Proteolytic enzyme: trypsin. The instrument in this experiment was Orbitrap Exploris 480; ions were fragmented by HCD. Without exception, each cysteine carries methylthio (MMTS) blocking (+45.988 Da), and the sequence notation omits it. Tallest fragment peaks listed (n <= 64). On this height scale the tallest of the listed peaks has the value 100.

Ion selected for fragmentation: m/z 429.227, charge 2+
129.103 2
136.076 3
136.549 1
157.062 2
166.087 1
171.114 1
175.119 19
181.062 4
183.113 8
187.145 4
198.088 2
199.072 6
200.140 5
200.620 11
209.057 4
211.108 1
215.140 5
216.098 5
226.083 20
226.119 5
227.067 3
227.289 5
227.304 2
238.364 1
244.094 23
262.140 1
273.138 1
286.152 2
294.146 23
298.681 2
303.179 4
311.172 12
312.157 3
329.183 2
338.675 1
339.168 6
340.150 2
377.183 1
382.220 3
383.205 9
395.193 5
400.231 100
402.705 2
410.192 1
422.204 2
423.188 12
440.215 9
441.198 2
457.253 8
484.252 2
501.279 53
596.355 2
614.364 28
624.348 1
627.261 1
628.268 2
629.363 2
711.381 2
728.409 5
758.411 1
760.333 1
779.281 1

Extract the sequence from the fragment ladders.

Precursor record: m/z 429.227 | charge 2+ | neutral mass 856.439 Da.

y series | from C-terminus | start H2O + H+ (19.018):
y1 175.119: +156.101 = R
y2 303.179: +128.060 = Q
y3 400.231: +97.052 = P
y4 501.279: +101.048 = T
y5 614.364: +113.085 = L/I
y6 728.409: +114.045 = N
The whole peptide (MH+) lies 129.04 above the last y ion, matching E

The matched sequence, ENITPQR, has a theoretical mass of 856.440 Da. Note that the steps do not separate L from I.

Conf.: 0.99
Fragment matches:
y1 175.119
y2 303.179
y3 400.231
y4 501.279
y5 614.364
y6 728.409
b2 244.094
y2-NH3 286.152
y3-H2O 382.220
y3-NH3 383.205
y4-NH3 484.252
y5-H2O 596.355
y5-H2O(2+) 298.681
y6-NH3 711.381
b2-H2O 226.083
b2-NH3 227.067
b3-H2O 339.168
b3-NH3 340.150
b4-H2O 440.215
b4-NH3 441.198
a2 216.098
a3 329.183
int(IT-CO) 187.145
int(IT) 215.140
int(PQ) 226.119